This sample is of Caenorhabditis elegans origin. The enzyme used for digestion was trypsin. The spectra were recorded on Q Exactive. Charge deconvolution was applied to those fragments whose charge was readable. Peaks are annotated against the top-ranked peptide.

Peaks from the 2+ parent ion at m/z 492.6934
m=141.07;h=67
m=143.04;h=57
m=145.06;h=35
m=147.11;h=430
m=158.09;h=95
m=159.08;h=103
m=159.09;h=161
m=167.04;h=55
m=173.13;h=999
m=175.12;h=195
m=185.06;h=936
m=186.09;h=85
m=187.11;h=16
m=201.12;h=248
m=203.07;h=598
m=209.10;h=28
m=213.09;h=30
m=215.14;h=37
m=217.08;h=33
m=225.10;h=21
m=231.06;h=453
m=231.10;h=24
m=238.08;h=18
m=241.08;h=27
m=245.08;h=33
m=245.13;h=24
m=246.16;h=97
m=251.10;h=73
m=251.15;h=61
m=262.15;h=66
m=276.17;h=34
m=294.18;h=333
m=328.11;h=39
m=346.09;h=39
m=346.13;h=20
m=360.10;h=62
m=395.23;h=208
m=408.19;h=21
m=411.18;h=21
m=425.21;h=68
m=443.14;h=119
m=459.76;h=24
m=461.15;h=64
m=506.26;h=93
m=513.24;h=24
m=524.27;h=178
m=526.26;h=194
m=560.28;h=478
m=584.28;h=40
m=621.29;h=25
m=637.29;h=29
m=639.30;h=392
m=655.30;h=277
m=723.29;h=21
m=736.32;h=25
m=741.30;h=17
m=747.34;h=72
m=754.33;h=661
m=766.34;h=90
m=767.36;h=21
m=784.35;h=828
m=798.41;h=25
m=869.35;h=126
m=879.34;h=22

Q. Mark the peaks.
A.
147.11  y1
294.18  y2
395.23  y3
524.27  y4
639.30  y5
754.33  y6
869.35  y7
231.06  b2
346.09  b3
276.17  y2-H2O
506.26  y4-H2O
621.29  y5-H2O
203.07  a2
328.11  int DET-H2O
346.13  int DET
360.10  int DDE
461.15  int DDET

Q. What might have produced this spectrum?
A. DDDDETFK
Match confidence: 0.99
Alternative assignments: none found

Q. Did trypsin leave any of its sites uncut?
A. No.

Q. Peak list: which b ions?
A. b2 and b3.